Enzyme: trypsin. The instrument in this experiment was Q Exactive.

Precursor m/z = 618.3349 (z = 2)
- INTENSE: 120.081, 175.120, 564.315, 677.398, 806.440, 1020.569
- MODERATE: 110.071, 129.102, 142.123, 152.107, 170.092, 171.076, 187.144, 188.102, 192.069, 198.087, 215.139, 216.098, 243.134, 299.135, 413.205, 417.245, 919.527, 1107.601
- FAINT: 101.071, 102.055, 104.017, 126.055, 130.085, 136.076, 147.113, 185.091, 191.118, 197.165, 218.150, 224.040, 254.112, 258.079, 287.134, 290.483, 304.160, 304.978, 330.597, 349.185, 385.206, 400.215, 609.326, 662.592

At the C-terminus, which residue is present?
R, arginine.

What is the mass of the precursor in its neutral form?
1234.655 Da, i.e. (m/z − 1.00728) × 2.

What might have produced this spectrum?
QSTLELFLER (prob. 0.99)

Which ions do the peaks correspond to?
101.071 a1 | 102.055 imm(E) | 120.081 imm(F) | 175.120 y1 | 187.144 internal TL-CO | 188.102 a2 | 198.087 b2-H2O | 215.139 internal TL | 216.098 b2 | 243.134 internal LE | 287.134 y2-NH3 | 299.135 b3-H2O | 304.160 y2 | 400.215 y3-NH3 | 413.205 b4-NH3 | 417.245 y3 | 564.315 y4 | 609.326 prec-H2O^2 | 677.398 y5 | 806.440 y6 | 919.527 y7 | 1020.569 y8 | 1107.601 y9

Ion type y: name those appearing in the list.
y1, y2, y3, y4, y5, y6, y7, y8 and y9.

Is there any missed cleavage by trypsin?
None were missed.

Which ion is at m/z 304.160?
m/z 304.160 is y2: the last 2 residues (ER), charge 1+.

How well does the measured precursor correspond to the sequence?
Using the theoretical m/z of 618.3352, one obtains an error of -0.4 ppm.